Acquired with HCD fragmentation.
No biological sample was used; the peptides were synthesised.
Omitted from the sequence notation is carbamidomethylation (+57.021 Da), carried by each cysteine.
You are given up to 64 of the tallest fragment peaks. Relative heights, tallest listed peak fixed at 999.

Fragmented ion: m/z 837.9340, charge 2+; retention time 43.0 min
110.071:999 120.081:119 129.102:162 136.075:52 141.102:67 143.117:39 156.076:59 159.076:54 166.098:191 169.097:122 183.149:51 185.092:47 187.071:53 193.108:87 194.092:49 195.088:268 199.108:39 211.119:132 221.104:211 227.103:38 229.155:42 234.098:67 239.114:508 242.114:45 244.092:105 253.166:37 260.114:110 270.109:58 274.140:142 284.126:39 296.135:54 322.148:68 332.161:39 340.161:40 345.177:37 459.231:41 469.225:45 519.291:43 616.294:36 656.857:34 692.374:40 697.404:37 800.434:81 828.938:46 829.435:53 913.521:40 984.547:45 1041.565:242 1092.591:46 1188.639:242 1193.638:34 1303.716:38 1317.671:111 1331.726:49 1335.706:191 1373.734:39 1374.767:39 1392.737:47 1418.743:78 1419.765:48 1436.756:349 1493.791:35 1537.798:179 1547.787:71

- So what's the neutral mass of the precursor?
  A neutral mass of 1673.853 Da follows from (m/z − 1.00728) × 2.

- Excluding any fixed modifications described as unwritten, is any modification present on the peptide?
  None.

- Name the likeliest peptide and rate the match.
  HTTFFGAIRLGEAPAS
ID confidence: 0.99
Competing matches: nothing close

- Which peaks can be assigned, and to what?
    110.071 immonium H
  239.114 b2
  1436.756 y14
  1188.639 y12
  1041.565 y11
  221.104 b2-H2O
  1335.706 y13
  1537.798 y15
  274.140 y3
  211.119 a2
  169.097 int. AP
  120.081 immonium F
  800.434 y8
  1418.743 y14-H2O
  322.148 b3-H2O
  141.102 int. AP-CO
  159.076 y2-H2O
  187.071 int. GE
  984.547 y10
  340.161 b3
  345.177 y4
  616.294 b5-H2O

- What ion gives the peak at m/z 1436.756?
  The ion at m/z 1436.756 is y14, corresponding to the last 14 residues (TFFGAIRLGEAPAS), charge 1+.

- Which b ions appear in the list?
  b2 and b3.

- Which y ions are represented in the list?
  y3, y4, y8, y10, y11, y12, y13, y14 and y15.